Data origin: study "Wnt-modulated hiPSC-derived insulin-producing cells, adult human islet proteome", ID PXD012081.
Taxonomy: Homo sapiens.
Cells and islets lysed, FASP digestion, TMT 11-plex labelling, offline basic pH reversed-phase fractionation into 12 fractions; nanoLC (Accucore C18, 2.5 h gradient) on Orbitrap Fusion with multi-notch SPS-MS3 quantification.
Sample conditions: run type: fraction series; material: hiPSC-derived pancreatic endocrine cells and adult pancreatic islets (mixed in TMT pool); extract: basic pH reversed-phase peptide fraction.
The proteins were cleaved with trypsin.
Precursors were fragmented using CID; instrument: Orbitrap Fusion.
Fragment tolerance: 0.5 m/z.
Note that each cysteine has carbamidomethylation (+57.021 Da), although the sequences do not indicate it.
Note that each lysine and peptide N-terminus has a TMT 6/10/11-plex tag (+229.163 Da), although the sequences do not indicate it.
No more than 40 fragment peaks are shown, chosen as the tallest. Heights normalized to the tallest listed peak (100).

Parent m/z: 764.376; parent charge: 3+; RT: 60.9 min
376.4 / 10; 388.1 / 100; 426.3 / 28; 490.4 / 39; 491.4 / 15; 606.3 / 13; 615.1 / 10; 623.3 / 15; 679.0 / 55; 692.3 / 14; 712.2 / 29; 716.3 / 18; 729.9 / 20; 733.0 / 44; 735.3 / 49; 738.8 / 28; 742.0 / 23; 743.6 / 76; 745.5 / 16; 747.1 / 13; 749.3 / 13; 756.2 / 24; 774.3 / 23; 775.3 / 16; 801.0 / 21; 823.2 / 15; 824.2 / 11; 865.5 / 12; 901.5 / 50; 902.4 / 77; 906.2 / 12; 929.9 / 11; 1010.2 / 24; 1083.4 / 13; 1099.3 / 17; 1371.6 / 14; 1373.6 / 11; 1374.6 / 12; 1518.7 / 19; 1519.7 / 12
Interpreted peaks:
mz,ion
388.1,b5^2
490.4,y4
491.4,y4 13C
692.3,y6
735.3,b11^2
756.2,b5-H2O
774.3,b5
823.2,y7
901.5,b14^2
1099.3,b8
Putative peptide: RAMADPEVQQIMSDPAM[Oxidation]R (90%)
Modifications: oxidation on M17; Theoretical neutral mass: 2290.1071 Da; Taxon: Homo sapiens; Observed mass: 2290.106 Da